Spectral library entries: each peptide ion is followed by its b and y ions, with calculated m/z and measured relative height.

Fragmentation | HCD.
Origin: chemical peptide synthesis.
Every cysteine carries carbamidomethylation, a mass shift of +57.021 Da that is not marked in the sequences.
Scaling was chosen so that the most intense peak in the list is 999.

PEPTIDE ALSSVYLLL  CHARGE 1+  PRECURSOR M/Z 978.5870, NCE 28
185.128 127 b2
245.186 274 y2
272.160 137 b3
358.270 29 y3
359.193 112 b4
458.261 500 b5
521.333 113 y4
620.402 21 y5
621.324 999 b6
734.408 868 b7
847.492 209 b8

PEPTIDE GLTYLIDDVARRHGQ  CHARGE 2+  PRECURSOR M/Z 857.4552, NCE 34
147.076 178 y1
171.113 153 b2
204.098 23 y2
272.160 324 b3
341.157 180 y3
412.236 684 y7²⁺
435.224 136 b4
469.749 999 y8²⁺
497.258 116 y4
527.263 46 y9²⁺
548.308 151 b5
583.805 48 y10²⁺
640.347 71 y11²⁺
653.359 28 y5
661.392 32 b6
687.380 102 b12²⁺
721.879 61 y12²⁺
724.396 41 y6
755.910 37 b13²⁺
772.402 66 y13²⁺
776.419 42 b7
784.421 158 b14²⁺
823.465 165 y7
828.944 16 y14²⁺
891.446 30 b8
938.492 102 y8
1053.518 31 y9
1166.603 29 y10
1217.652 31 b11
1279.687 20 y11
1373.754 24 b12

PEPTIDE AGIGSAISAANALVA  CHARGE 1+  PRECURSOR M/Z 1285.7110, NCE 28
457.241 149 b6
570.325 286 b7
657.357 126 b8
716.394 122 y8
728.394 278 b9
799.431 287 b10
913.474 352 b11
984.511 999 b12
1097.595 608 b13
1196.663 622 b14

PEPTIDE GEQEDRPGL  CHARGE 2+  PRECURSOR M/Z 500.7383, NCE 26
132.102 59 y1
187.071 677 b2
189.123 14 y2
286.176 560 y3
315.130 228 b3
343.677 4 y6²⁺
358.154 8 b6²⁺
406.680 18 b7²⁺
407.706 678 y7²⁺
435.191 25 b8²⁺
442.277 226 y4
444.173 63 b4
472.228 27 y8²⁺
557.304 644 y5
559.199 17 b5
686.347 999 y6
715.301 229 b6
814.405 768 y7
869.375 22 b8

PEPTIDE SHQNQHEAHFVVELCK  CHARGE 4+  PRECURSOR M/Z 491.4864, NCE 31
147.113 175 y1
225.098 275 b2
307.143 256 y2
324.673 22 y5²⁺
353.157 32 b3
357.157 130 b9³⁺
406.180 145 b10³⁺
420.228 253 y3
431.184 68 b7²⁺
439.202 89 b11³⁺
466.702 109 b8²⁺
467.200 90 b4
472.225 22 b12³⁺
515.239 23 b13³⁺
516.271 33 y8²⁺
535.232 999 b9²⁺
549.270 272 y4
580.283 19 y14³⁺
595.258 163 b5
608.766 326 b10²⁺
616.311 23 y10²⁺
648.339 716 y5
658.300 129 b11²⁺
684.840 65 y11²⁺
707.834 93 b12²⁺
747.407 155 y6
772.355 98 b13²⁺
894.475 77 y7
932.397 137 b8

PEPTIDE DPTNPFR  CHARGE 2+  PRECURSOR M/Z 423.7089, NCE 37
175.119 527 y1
213.087 159 b2
267.145 4 y4²⁺
314.135 77 b3
322.187 136 y2
366.195 22 y6²⁺
419.240 999 y3
428.178 3 b4
533.283 481 y4
634.331 624 y5
731.383 33 y6

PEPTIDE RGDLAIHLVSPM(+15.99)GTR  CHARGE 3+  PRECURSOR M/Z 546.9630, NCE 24
175.119 12 y1
289.142 23 y5²⁺
329.157 45 b3
332.658 12 y6²⁺
333.188 5 y3
382.214 999 b7²⁺
438.756 759 b8²⁺
488.290 388 b9²⁺
507.263 215 y9²⁺
513.278 92 b5
531.806 202 b10²⁺
563.805 17 y10²⁺
577.276 174 y5
626.362 349 b6
653.850 12 b12²⁺
655.866 46 y12²⁺
664.308 383 y6
682.361 8 b13²⁺
732.885 10 b14²⁺
741.890 10 y14²⁺
763.377 441 y7
876.461 224 y8
975.573 8 b9
1013.520 17 y9
1062.605 6 b10